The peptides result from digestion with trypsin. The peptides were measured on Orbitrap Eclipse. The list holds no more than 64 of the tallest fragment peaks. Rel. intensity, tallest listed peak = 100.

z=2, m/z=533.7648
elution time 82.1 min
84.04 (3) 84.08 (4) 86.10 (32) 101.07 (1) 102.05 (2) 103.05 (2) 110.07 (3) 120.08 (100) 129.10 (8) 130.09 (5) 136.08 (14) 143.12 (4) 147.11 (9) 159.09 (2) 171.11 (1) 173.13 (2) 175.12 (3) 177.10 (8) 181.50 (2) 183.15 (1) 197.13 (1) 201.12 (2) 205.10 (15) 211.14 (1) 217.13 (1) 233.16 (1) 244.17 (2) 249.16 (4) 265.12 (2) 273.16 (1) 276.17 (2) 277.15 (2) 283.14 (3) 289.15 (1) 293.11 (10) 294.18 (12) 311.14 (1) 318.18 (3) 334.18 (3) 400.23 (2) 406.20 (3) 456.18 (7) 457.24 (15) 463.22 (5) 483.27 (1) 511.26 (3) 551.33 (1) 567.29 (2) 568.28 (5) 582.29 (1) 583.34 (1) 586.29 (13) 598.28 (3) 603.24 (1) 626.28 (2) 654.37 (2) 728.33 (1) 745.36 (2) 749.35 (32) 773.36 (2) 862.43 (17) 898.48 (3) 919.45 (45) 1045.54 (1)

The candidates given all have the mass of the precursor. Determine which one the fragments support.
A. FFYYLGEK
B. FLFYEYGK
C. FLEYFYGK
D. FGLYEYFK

(D)
Count of matched b and y ions: 2 for A, 2 for B, 2 for C and 10 for D.

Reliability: firm
Interpreted peaks: imm(E-H2O) 84.04, imm(K-NH3) 84.08, imm(L/I) 86.10, imm(E) 102.05, imm(F) 120.08, y1-H2O 129.10, y1-NH3 130.09, imm(Y) 136.08, GL-CO internal 143.12, y1 147.11, GL internal 171.11, a2 177.10, b2 205.10, YE-CO internal 265.12, y2-H2O 276.17, y2-NH3 277.15, YF-CO internal 283.14, YE internal 293.11, y2 294.18, YF internal 311.14, b3 318.18, GLY internal 334.18, LYE internal 406.20, YEY internal 456.18, y3 457.24, GLYE internal 463.22, y4-H2O 568.28, y4 586.29, YEYF internal 603.24, a6 745.36, y5 749.35, b6 773.36, y6 862.43, y7 919.45